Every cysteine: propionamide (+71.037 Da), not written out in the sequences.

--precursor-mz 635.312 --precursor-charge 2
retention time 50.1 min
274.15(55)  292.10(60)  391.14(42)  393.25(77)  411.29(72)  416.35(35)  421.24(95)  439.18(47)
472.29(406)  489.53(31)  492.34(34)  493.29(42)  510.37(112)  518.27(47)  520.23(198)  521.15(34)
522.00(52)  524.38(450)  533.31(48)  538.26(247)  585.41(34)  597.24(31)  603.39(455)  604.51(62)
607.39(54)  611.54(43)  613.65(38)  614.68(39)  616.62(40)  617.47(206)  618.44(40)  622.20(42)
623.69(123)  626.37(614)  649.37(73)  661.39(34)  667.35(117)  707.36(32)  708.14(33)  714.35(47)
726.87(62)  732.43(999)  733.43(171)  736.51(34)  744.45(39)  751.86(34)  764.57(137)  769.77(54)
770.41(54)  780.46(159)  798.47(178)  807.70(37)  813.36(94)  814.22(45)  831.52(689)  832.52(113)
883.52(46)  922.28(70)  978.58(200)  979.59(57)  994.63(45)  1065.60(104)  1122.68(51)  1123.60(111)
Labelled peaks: 732.43 (y6), 831.52 (y7), 626.37 (precursor-H2O²⁺), 603.39 (y5), 524.38 (y9-H2O²⁺), 472.29 (y4), 538.26 (b5), 978.58 (y8), 520.23 (b5-H2O), 798.47 (b7), 733.43 (y6 iso1), 780.46 (b7-H2O), 667.35 (b6), 832.52 (y7 iso1), 510.37 (a5), 1123.60 (b10), 1065.60 (y9), 421.24 (b4-H2O), 649.37 (b6-H2O), 411.29 (a4), 604.51 (y5 iso1), 292.10 (b3), 979.59 (y8 iso1), 274.15 (b3-H2O), 770.41 (a7), 1122.68 (y10), 533.31 (y9²⁺), 439.18 (b4), 714.35 (y6-H2O), 994.63 (b9), 416.35 (y7²⁺), 585.41 (y5-H2O), 521.15 (b5-H2O iso1)
Best candidate: FGSFVEMPVEK [secure]
Formula: C59H88N12O17S
Monoisotopic mass: 1268.6111 Da
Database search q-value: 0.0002
Stretches of unproven order: P8-V9

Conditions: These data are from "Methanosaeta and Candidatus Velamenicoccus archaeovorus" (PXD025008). Sample details: run type: fraction series; organism: Methanosaeta and Candidatus Velamenicoccus archaeovorus (enrichment culture); material: cells; medium: methanogenic medium with limonene as carbon source; extract: 10 000 S pellet (10kS cells); fraction: gel slice 02. Enzyme used for proteolysis: trypsin. Peptides were fragmented with CID and the spectra were recorded on LTQ Orbitrap Velos. Fragment masses are of low resolution, good to about 0.5 m/z.